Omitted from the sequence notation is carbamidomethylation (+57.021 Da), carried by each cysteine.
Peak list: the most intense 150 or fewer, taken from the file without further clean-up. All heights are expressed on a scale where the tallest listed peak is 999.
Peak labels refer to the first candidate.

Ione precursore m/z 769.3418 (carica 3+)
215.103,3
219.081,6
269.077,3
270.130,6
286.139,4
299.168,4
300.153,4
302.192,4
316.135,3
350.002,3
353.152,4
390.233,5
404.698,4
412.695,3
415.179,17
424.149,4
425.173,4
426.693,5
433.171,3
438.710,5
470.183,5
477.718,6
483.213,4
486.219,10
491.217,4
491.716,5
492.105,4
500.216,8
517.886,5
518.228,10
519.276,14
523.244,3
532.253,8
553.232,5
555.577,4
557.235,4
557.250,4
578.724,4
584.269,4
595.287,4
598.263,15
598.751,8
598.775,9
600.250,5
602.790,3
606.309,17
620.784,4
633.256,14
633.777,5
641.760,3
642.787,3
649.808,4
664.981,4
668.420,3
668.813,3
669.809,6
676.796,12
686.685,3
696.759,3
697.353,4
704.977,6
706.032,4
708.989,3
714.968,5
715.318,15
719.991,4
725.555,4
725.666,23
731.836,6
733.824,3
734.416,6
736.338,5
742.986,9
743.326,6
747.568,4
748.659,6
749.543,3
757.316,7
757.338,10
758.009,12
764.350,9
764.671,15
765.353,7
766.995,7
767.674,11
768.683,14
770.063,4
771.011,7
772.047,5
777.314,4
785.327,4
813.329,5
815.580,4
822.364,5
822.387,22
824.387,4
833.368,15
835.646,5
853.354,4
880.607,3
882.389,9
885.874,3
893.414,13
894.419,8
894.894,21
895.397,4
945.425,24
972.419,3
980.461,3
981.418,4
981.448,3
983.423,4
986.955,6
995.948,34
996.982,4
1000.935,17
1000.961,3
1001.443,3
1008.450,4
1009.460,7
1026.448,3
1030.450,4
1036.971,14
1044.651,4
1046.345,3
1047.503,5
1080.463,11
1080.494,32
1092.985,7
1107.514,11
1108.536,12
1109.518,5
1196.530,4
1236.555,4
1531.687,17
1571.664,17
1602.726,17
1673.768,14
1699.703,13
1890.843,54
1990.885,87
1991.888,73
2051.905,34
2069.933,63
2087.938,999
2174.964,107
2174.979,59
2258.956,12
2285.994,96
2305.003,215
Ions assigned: 215.103 [internal-VD]; 219.081 [b2]; 286.139 [internal-SPT]; 316.135 [b3]; 390.233 [y4]; 415.179 [internal-PTTD]; 486.219 [internal-PTTDA]; 500.216 [b5-H2O]; 518.228 [b5]; 519.276 [y5]; 600.250 [b12^2]; 606.309 [y6]; 633.256 [b6]; 725.666 [y22^3]; 733.824 [b15-H2O^2]; 757.316 [b8-H2O]; 757.338 [y15-H2O^2]; 822.387 [y8]; 893.414 [y9]; 894.419 [y9 iso1]; 894.894 [y18^2]; 895.397 [y18^2 iso1]; 945.425 [y19^2]; 986.955 [y20-H2O^2]; 995.948 [y20^2]; 1008.450 [y10]; 1080.463 [b22^2]; 1107.514 [y11]; 1236.555 [y12]; 1531.687 [y15]; 1571.664 [b16]; 1602.726 [y16]; 1673.768 [y17]; 1990.885 [y20]; 1991.888 [y20 iso1]; 2069.933 [y21-H2O]; 2087.938 [y21]; 2174.964 [y22]
Peptide matches:
1. MSPTTDAAASHEVDASESEAATK [0.99]
PTMs: none; Elemental formula: C92H148N26O41S; Monoisotopic mass: 2305.0016 Da; Intensity explained: 61%; Backbone bonds with an ion: 18 of 22; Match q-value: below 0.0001; Protein: TetR-family transcriptional regulator (CCNA_02161, A0A0H3C9Q1); Residues: 1-23; Order not shown by the fragments: A9-H11, A20-T22

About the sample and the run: The sample analysed here came from Caulobacter vibrioides NA1000. The sample: strain: NA1000; material: whole cells. Cleavage enzyme: trypsin. Acquired on timsTOF Pro.